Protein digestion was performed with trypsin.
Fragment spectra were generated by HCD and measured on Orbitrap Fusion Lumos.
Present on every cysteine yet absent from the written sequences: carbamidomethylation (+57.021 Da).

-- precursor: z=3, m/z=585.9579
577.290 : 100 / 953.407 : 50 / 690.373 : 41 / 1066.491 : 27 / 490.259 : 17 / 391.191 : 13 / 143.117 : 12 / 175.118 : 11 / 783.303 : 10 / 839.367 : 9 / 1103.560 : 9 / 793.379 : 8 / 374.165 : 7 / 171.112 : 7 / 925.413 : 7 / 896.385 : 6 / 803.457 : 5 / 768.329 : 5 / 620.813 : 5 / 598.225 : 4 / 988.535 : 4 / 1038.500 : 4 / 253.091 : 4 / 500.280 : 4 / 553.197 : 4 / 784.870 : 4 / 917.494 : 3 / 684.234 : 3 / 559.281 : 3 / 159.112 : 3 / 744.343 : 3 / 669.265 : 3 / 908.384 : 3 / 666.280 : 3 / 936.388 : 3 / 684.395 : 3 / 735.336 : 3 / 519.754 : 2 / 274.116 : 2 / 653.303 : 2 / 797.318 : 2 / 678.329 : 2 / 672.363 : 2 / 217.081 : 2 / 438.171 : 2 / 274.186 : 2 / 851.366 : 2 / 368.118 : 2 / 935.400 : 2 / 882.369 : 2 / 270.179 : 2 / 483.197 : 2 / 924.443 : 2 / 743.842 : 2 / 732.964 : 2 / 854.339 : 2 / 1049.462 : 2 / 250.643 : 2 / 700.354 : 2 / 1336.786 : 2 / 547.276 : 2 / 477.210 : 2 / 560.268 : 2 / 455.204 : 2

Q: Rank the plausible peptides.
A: AVVMDHDANIISVSQ[Deamidated]R, probability 95%

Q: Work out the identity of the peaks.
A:
m/z 143.117: a2
m/z 171.112: b2
m/z 175.118: y1
m/z 217.081: internal SQ[Deamidated]
m/z 253.091: internal DH
m/z 270.179: b3
m/z 368.118: internal DHD
m/z 374.165: y3-NH3
m/z 391.191: y3
m/z 438.171: internal HDAN
m/z 477.210: b9++
m/z 483.197: internal VMDH
m/z 490.259: y4
m/z 559.281: y5-H2O
m/z 560.268: y5-NH3
m/z 577.290: y5
m/z 620.813: y11++
m/z 653.303: b6
m/z 672.363: y6-H2O
m/z 678.329: y12++
m/z 690.373: y6
m/z 735.336: y13-NH3++
m/z 743.842: y13++
m/z 744.343: y13++ 13C
m/z 768.329: b7
m/z 784.870: y14-NH3++
m/z 793.379: y14++
m/z 803.457: y7
m/z 839.367: b8
m/z 917.494: y8
m/z 925.413: a9
m/z 935.400: b9-H2O
m/z 936.388: b9-NH3
m/z 953.407: b9
m/z 988.535: y9
m/z 1038.500: a10
m/z 1049.462: b10-NH3
m/z 1066.491: b10
m/z 1103.560: y10